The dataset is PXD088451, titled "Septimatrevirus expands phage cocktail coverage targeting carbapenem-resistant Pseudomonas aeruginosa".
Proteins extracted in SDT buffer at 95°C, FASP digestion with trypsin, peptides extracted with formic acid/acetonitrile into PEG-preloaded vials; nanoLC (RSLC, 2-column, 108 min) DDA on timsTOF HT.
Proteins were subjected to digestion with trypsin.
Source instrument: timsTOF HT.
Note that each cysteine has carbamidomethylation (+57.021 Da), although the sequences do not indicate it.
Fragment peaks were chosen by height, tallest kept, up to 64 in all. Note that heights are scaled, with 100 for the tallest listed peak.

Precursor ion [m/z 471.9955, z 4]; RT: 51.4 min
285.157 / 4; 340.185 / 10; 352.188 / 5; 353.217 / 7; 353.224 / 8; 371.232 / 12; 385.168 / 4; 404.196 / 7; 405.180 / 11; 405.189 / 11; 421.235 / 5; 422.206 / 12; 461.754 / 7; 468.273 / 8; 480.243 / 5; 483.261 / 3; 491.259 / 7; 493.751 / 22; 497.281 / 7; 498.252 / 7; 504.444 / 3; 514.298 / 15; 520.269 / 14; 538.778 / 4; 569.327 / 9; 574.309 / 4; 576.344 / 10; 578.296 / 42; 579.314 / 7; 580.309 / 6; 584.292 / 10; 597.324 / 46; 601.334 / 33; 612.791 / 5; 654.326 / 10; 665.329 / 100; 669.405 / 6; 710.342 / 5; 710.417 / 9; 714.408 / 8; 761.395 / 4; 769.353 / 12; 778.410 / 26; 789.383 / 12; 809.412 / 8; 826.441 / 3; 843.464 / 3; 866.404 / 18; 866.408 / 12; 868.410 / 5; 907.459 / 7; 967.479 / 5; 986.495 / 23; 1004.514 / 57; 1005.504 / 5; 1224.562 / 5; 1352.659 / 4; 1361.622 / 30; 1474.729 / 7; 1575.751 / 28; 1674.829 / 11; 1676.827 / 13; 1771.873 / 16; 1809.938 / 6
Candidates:
  IPVTLHDDKPDYACLK - almost certain, 99%
Explained intensity: 17%
Cleavages seen: 10 of 15
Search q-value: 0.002
Residues whose order the peaks leave open: D7-K9, A13-K16
Peak assignments: 491.259: y4, 612.791: y10^2, 654.326: y5, 769.353: y6, 866.408: y7, 1224.562: y10, 1361.622: y11, 1474.729: y12, 1575.751: y13, 1674.829: y14, 1771.873: y15